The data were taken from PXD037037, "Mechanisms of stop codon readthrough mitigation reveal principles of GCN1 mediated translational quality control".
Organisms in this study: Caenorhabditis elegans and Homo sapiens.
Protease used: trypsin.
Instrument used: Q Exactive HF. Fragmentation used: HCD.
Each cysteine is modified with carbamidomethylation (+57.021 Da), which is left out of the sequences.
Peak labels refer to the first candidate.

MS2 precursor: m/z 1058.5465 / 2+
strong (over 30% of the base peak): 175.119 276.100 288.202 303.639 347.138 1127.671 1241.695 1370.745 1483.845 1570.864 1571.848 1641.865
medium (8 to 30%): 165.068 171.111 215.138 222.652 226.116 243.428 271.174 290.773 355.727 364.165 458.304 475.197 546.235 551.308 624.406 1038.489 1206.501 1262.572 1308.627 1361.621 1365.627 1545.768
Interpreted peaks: [(171.111, "internal LG"), (175.119, "y1"), (271.174, "y2-NH3"), (276.100, "b2"), (288.202, "y2"), (347.138, "b3"), (458.304, "y4"), (475.197, "b4"), (546.235, "b5"), (1127.671, "y10"), (1241.695, "y12"), (1370.745, "y13"), (1483.845, "y14"), (1570.864, "y15")]
Match: M[Oxidation]QAQASIEGGPQLSMLGLLR
Confidence: 99%
Formula: C89H154N26O29S2
Theoretical neutral mass: 2115.0816 Da
Precursor mass error: -1.5 ppm
Intensity explained: 53%
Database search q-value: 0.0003
Protein match: Mitochondrial adenyl nucleotide antiporter SLC25A23 (SLC25A23, Q9BV35)
Protein positions: 404-423
Species: Homo sapiens
Measured neutral mass: 2115.078 Da
Order not fixed by the main ion series: M1-Q2, P11-L16, G17-L18